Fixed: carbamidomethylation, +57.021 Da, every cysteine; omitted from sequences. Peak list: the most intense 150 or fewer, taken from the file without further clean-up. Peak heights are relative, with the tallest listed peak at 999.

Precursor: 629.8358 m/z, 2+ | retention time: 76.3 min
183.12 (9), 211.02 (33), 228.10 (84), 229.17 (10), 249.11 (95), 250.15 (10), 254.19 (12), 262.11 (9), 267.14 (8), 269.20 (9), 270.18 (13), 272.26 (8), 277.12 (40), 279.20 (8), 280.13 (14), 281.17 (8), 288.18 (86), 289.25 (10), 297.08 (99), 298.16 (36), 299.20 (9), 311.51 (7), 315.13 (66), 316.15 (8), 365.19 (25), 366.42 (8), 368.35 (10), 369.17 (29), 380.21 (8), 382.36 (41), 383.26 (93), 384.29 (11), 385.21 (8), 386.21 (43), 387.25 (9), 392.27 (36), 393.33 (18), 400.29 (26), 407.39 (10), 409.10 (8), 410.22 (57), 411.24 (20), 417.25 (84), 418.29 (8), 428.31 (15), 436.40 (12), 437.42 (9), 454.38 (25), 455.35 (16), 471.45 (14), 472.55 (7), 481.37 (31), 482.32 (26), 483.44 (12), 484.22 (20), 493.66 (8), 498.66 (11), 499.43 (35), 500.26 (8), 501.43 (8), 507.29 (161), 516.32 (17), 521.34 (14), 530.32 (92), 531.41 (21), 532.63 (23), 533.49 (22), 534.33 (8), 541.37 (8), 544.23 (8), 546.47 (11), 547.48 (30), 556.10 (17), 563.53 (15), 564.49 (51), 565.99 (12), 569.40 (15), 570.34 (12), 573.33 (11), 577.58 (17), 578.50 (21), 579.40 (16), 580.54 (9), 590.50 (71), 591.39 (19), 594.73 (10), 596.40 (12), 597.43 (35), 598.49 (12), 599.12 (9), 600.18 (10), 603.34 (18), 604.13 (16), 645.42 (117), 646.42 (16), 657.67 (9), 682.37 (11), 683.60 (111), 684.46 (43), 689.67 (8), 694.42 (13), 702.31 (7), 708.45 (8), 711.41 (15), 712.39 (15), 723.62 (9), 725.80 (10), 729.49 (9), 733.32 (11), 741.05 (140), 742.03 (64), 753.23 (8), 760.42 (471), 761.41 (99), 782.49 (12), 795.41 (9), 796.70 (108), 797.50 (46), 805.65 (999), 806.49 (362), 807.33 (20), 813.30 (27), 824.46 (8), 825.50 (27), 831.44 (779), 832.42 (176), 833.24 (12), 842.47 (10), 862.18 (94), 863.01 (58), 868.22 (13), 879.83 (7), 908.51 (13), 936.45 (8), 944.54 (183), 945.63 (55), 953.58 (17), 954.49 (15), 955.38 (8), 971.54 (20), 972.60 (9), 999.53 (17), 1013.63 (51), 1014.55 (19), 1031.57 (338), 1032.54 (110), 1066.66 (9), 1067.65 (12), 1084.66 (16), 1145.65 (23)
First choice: LNSLADDLEIR
Confidence in the match: 0.99
Other candidates: none
Modifications: none
Elemental formula: C53H91N15O20
Calculated mass: 1257.6565 Da
Precursor error: +0.4 ppm
Bonds covered: 9 of 10
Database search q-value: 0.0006
Source protein: Uncharacterized protein (mhp547, Q600A9)
Order not shown by the fragments: I10-R11
Peak annotations:
y2	288.18
y3	417.25
y4	530.32
y5	645.42
y6	760.42
y7	831.44
y8	944.54
y9	1031.57
y10	1145.65
b2	228.10
b3	315.13
b5	499.43
y9-H2O	1013.63
y9-H2O++	507.29
b2-NH3	211.02
b3-H2O	297.08
b4-H2O	410.22
b5-H2O	481.37
b6-NH3	597.43
b8-NH3	825.50
y3 13C	418.29
b5 13C	500.26
y4 13C	531.41
b6-NH3 13C	598.49
y5 13C	646.42
y6 13C	761.41
y7 13C	832.42
y8 13C	945.63
y9 13C	1032.54

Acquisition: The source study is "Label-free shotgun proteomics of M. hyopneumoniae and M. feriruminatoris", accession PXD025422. The study covers Mesomycoplasma hyopneumoniae 232 and Mycoplasma feriruminatoris. Sample details: strain: 232; material: cells; medium: Hayflick medium without glucose with 0.5% sodium pyruvate; time: 48 h growth. The proteins were cleaved with trypsin. Acquired on LTQ Orbitrap Velos with CID. Fragment tolerance: 0.5 m/z.